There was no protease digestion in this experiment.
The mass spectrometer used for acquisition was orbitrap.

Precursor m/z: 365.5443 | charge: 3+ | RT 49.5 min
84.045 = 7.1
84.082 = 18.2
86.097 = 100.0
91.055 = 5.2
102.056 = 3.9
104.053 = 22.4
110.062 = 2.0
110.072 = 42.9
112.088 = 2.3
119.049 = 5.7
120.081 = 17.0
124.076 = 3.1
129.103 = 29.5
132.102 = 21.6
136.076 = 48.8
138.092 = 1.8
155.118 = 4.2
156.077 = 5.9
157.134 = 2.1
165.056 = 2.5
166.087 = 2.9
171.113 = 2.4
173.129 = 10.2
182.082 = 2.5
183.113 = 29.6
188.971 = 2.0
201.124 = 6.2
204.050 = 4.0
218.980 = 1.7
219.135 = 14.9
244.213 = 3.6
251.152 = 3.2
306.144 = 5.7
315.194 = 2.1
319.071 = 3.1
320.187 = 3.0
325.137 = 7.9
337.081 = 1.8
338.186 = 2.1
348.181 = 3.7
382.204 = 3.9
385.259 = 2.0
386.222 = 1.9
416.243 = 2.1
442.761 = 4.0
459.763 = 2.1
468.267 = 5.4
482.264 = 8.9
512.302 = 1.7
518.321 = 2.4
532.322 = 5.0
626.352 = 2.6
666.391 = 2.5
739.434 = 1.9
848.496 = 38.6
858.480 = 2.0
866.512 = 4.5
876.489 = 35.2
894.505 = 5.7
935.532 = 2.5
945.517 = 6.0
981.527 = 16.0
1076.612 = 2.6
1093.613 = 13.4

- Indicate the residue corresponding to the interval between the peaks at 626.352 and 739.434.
  Gap 113.082: leucine or isoleucine (L/I), residue mass 113.084.

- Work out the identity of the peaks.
  132.102 (y1), 219.135 (y2), 442.761 (y7^2), 626.352 (b5), 739.434 (b6), 876.489 (b7), 482.264 (b8^2), 201.124 (y2-H2O), 338.186 (y3-H2O), 866.512 (y7-H2O), 858.480 (b7-H2O), 945.517 (b8-H2O), 84.045 (a1), 183.113 (a2), 848.496 (a7), 251.152 (int IH), 416.243 (int MKR), 84.082 (imm K-NH3), 86.097 (imm L/I), 104.053 (imm M), 110.072 (imm H), 112.088 (imm R-NH3)

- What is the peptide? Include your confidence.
  (pyro)-QVMKRIHSL
Certainty: high
Next best: nothing close